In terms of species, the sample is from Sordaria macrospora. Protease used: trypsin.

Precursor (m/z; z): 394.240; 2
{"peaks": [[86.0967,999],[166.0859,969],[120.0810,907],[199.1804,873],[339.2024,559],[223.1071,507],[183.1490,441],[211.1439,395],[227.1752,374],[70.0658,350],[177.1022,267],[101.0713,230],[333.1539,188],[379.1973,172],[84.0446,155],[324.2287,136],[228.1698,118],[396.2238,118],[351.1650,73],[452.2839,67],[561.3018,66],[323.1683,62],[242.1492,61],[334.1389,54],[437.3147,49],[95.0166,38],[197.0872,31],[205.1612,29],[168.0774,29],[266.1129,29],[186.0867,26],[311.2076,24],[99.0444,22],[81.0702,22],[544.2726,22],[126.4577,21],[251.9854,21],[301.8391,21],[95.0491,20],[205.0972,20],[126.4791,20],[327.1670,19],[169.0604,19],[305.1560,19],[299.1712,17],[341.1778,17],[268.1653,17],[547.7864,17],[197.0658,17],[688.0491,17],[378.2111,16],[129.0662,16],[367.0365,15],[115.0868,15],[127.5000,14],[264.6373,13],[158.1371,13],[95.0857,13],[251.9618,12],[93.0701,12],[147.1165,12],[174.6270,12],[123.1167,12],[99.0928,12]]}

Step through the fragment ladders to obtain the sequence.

The precursor ion at m/z 394.240 carries charge 2+, so its neutral mass is 786.465 Da.

With water plus a proton (19.018) as the starting point, the y ladder from the C-terminus reads:
y1 166.0859: +147.0681 = F
y2 223.1071: +57.0212 = G
y3 351.1650: +128.0579 = Q
y5 561.3018: +210.1368 = a gap that could be L/I + P
Mass difference, last y ion to MH+: 226.17 = a gap consistent with L/I + L/I

b ladder (N-terminus first), start = proton (1.007):
b2 227.1752: +226.1679 = a gap consistent with L/I + L/I
b3 324.2287: +97.0535 = P
b4 437.3147: +113.0860 = L/I
Gap between the last b ion and the whole peptide (MH+, less water): 332.15 = residues not identified by this step

Result: <gap 226.1679>PLQGF, incomplete where a mass is shown. Leu and Ile weigh the same, so both are written L.

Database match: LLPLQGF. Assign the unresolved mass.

226.1679 Da is LL, whose residues add up to 226.168.
Total: 786.464 Da calculated, 786.465 Da from the precursor.

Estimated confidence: 95%
Fragment annotation:
70.0658 → imm P
84.0446 → imm Q-NH3
86.0967 → imm L/I
101.0713 → imm Q
120.0810 → imm F
166.0859 → y1
183.1490 → internal LP-CO
186.0867 → internal QG
199.1804 → a2
205.0972 → y2-H2O
211.1439 → internal LP
223.1071 → y2
227.1752 → b2
242.1492 → internal LQ
299.1712 → internal LQG
324.2287 → b3
333.1539 → y3-H2O
334.1389 → y3-NH3
339.2024 → internal PLQ
351.1650 → y3
396.2238 → internal PLQG
437.3147 → b4
452.2839 → internal LPLQ
544.2726 → y5-NH3
561.3018 → y5